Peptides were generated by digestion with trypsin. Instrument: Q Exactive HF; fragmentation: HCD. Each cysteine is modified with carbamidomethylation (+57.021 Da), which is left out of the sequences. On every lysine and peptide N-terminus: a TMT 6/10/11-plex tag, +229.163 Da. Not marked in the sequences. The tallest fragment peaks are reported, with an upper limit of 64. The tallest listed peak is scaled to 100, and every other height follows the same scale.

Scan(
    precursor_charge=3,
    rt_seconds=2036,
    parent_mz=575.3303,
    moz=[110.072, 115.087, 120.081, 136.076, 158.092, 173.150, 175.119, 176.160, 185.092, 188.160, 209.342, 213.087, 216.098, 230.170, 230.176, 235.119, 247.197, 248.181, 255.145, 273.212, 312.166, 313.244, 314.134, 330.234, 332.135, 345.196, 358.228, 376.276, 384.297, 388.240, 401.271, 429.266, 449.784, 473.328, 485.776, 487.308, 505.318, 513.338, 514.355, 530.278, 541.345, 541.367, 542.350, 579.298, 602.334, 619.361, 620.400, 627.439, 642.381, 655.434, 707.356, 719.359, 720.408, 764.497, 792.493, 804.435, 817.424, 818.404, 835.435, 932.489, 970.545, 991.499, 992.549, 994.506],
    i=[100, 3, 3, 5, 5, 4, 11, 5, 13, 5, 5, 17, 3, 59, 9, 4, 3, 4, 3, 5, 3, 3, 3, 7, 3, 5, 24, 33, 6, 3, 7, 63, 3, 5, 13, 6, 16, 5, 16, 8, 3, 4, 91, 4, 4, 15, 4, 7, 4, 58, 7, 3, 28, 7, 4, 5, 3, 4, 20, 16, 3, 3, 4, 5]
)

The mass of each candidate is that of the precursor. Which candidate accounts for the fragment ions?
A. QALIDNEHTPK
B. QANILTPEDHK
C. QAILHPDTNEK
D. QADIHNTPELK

C, which is QAILHPDTNEK. Ion matches (b and y): 6 for A, 4 for B, 11 for C and 3 for D.

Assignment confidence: firm, 99%
Identified fragments: {"Imm-H": 110.072, "internal PD-CO": 185.092, "internal PD": 213.087, "internal TN": 216.098, "tag ion": 230.170, "internal HP": 235.119, "internal PDT": 314.134, "a1+": 330.234, "b1+": 358.228, "y1+": 376.276, "b5-NH3++": 388.240, "a2+": 401.271, "b2+": 429.266, "y2-H2O+": 487.308, "y2+": 505.318, "a3+": 514.355, "b3+": 542.350, "y3-NH3+": 602.334, "y3+": 619.361, "a4+": 627.439, "b4+": 655.434, "y4+": 720.408, "a5+": 764.497, "b5+": 792.493, "y5-H2O+": 817.424, "y5-NH3+": 818.404, "y5+": 835.435, "y6+": 932.489}